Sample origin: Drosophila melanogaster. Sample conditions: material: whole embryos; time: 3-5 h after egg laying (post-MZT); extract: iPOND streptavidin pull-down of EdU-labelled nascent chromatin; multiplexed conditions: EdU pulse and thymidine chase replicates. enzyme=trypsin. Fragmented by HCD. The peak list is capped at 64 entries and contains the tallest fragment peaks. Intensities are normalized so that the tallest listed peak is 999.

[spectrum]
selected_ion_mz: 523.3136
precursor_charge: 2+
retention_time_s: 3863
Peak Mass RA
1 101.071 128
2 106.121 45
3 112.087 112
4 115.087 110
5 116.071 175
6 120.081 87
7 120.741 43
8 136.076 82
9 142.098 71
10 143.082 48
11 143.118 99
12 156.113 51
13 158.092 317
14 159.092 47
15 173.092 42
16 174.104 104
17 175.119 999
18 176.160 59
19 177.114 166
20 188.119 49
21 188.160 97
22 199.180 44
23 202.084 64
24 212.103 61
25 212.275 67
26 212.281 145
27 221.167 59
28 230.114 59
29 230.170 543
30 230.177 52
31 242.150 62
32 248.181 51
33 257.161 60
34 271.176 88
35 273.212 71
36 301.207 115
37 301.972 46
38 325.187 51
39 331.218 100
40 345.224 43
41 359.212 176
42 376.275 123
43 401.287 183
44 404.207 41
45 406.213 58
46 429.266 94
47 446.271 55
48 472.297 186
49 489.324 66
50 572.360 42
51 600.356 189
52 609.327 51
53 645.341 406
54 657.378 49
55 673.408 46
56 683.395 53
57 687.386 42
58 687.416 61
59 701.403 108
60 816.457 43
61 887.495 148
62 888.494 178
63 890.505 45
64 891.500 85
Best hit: (tmt)-AQTDLLR
Est. probability: 35%
Could also be: anything else (confidence 65%)
Measured neutral mass: 1044.613 Da
Annotated peaks: 175.119 [y1], 401.287 [y3], 301.207 [b1], 429.266 [b2], 645.341 [b4], 158.092 [y1-NH3], 271.176 [y2-NH3], 273.212 [a1], 101.071 [immonium Q], 112.087 [immonium R-NH3], 230.170 [intact tag]